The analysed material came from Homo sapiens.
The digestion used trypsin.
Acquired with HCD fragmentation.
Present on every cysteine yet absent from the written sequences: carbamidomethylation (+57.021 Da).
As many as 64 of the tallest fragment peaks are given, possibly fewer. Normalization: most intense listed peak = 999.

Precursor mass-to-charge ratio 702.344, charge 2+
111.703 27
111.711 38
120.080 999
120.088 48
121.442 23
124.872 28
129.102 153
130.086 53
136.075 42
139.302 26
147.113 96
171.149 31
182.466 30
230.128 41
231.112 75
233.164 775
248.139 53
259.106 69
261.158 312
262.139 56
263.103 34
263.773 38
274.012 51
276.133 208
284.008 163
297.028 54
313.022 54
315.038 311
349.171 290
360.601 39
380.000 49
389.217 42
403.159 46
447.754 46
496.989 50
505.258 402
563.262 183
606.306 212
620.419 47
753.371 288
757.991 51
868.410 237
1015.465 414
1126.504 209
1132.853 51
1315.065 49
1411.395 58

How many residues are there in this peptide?
12 residues in total.

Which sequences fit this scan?
LFQFDFTGVSN(deam)K (near certain)

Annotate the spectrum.
120.08 -> immonium F, 233.16 -> a2, 1015.47 -> y9, 505.26 -> y5, 261.16 -> b2, 349.17 -> y3, 753.37 -> y7, 868.41 -> y8, 606.31 -> y6, 1126.50 -> y10-NH3, 276.13 -> FQ internal, 563.26 -> y10-H2O^2, 129.10 -> y1-H2O, 147.11 -> y1, 262.14 -> y2, 130.09 -> y1-NH3, 248.14 -> FQ-CO internal, 389.22 -> b3, 263.10 -> FD internal

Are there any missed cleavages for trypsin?
No missed cleavages.

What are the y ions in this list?
y1, y2, y3, y5, y6, y7, y8 and y9.

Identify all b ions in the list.
b2 and b3.

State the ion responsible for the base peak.
Peak m/z 120.080 -> immonium F: the immonium ion of phenylalanine.